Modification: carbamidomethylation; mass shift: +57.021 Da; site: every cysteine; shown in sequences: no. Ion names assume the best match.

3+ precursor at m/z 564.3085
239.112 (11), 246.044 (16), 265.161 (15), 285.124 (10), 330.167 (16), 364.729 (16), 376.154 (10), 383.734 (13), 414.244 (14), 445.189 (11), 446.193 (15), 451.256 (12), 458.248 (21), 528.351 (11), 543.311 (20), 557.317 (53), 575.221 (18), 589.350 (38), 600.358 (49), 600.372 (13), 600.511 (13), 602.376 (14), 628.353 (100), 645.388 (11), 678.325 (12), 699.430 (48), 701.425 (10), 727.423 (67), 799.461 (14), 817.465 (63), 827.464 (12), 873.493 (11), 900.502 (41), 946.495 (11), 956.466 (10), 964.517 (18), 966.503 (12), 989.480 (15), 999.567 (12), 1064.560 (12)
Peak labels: [(330.167, "internal DIT"), (376.154, "internal M(+15.99)DI"), (445.189, "internal DITD"), (458.248, "b4"), (557.317, "b5"), (589.350, "y5"), (600.358, "a6"), (628.353, "b6"), (699.430, "a7"), (727.423, "b7"), (799.461, "y7-H2O"), (817.465, "y7"), (900.502, "y8-CH4SO"), (946.495, "y8-H2O"), (989.480, "b9"), (999.567, "y9-CH4SO")]
Candidate: RPFGVAVM(+15.99)DITDIIK
Match confidence: near certain
Mods: oxidation on M8; Chemical formula: C76H127N19O22S; Mass error: -5.1 ppm; Bonds covered: 7 of 14; From protein: Dedicator of cytokinesis protein 2 (Dock2, Q8C3J5); Location: 321-335; Species: Mus musculus; Neutral mass: 1689.904 Da; Stretches of unproven order: R1-G4, T11-K15

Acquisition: organism=Mus musculus. Experimental condition: material: spleen macrophages; health: beta-thalassemia; genotype: Hbbth3/+ (heterozygous beta1/beta2 globin deletion). Digest: trypsin. Acquisition instrument: timsTOF Pro 2.